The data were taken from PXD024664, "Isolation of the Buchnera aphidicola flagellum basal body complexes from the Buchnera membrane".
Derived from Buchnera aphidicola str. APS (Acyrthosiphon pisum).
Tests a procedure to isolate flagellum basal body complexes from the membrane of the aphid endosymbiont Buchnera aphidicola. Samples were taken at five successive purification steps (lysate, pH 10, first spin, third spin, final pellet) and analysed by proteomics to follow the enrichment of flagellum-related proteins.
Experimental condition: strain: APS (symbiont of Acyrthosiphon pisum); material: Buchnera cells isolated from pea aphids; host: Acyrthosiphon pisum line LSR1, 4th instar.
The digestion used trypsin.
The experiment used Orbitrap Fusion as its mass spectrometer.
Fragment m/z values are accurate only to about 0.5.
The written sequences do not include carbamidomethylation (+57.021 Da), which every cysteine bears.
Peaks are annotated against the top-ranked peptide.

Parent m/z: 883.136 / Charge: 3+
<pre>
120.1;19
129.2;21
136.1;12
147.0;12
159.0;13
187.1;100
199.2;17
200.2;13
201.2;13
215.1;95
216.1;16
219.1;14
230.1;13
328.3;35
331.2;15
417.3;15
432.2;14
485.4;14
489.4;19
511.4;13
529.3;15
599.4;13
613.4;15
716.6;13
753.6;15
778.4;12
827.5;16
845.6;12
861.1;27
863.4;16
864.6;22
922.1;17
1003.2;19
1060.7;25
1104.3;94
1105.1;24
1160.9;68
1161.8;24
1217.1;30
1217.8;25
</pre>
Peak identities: 147.0 (y_1), 331.2 (y_3), 432.2 (y_4), 489.4 (y_5), 845.6 (y_8), 861.1 (y_16^2), 1003.2 (y_19^2), 1060.7 (y_20^2), 1104.3 (y_21^2), 1160.9 (y_22^2), 1217.1 (y_23^2), 215.1 (b_2), 328.3 (b_3), 129.2 (y_1-18), 201.2 (y_2-17), 827.5 (y_8-18), 187.1 (a_2), 716.6 (y_13^2 or y_7)
Match: TLIISDNGIGMTKEDTIENLGTIAK
How sure: almost certain
Modified residues: none; Elemental formula: C113H195N29O41S; Intensity explained: 64%; Cleavages seen: 11 of 24; Source protein: Chaperone protein HtpG (htpG, P57555); Residues: 77-101; Residues the ladder does not order: T1-L2, N7-I9, G10-I17, E18-L20, I23-A24